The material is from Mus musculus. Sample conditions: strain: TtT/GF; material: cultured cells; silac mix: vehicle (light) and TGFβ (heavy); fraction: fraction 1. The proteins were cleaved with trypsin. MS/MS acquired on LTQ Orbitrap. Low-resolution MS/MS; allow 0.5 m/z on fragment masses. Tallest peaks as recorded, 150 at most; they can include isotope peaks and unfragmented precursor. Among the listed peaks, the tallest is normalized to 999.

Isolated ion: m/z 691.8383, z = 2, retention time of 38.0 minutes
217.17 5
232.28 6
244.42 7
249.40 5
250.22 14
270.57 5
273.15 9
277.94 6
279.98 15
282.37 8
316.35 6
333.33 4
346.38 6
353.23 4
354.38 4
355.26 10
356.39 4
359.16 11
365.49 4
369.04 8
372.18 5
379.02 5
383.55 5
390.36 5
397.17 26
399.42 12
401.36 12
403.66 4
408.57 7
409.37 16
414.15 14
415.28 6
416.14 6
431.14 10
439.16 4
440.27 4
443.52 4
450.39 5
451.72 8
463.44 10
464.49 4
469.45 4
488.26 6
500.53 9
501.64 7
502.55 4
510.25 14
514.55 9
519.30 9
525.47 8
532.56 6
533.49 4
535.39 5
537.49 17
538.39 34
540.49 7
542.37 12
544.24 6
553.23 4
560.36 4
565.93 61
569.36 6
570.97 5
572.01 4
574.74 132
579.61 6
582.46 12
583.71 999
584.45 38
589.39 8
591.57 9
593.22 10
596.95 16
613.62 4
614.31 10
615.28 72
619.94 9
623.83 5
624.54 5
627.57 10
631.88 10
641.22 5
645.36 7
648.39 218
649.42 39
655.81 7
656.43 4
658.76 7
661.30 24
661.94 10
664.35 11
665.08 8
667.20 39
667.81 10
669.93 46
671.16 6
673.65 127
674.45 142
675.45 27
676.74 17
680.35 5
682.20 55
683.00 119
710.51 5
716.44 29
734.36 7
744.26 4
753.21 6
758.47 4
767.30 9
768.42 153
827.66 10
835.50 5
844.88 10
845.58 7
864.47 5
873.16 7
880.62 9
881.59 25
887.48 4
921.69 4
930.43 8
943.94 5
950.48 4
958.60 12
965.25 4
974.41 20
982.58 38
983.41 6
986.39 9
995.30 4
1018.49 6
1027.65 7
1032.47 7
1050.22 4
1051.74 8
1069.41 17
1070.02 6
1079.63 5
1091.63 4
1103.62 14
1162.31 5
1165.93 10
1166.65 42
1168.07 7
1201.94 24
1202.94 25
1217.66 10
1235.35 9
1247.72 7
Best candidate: TDPSTLTEEEVR[Label:13C(6)] (0.99)
Formula: C50[13C]6H93N15O25 | Precursor error: -3.5 ppm | Intensity explained: 49% | Bonds covered: 6 of 11 | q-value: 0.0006 | Species: Mus musculus | Measured neutral mass: 1381.662 Da
Labelled peaks:
538.39,y4
574.74,y10-18^2
583.71,y10^2
615.28,b6
667.20,y5
683.00,parent-18^2
716.44,b7
768.42,y6
881.59,y7
982.58,y8
983.41,y8 iso1
1166.65,y10